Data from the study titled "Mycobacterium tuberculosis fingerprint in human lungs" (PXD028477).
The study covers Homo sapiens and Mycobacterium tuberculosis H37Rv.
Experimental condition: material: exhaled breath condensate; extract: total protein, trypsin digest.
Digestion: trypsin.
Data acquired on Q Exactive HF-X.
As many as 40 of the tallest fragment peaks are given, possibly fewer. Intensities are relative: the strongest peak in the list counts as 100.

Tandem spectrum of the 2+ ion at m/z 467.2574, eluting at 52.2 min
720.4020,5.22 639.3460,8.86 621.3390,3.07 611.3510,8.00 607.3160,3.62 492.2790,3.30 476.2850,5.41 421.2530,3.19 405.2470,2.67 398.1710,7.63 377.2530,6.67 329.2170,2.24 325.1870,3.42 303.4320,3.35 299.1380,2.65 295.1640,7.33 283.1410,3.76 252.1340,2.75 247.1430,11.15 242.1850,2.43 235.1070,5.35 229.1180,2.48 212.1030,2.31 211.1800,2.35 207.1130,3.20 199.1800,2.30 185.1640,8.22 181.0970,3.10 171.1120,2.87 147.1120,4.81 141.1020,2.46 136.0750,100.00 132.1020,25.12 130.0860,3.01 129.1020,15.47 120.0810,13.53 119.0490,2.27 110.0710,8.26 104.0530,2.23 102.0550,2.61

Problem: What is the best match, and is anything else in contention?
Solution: {"KLSFYYL": "highly likely"}

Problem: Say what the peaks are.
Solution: 120.0810 imm. F, 132.1020 y_1, 136.0750 imm. Y, 207.1130 int(SF-CO), 235.1070 int(SF), 242.1850 b_2, 295.1640 y_2, 329.2170 b_3, 398.1710 int(SFY), 476.2850 b_4, 611.3510 a_5, 621.3390 b_5-H2O, 639.3460 b_5

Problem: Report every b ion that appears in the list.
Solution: b2, b3, b4 and b5.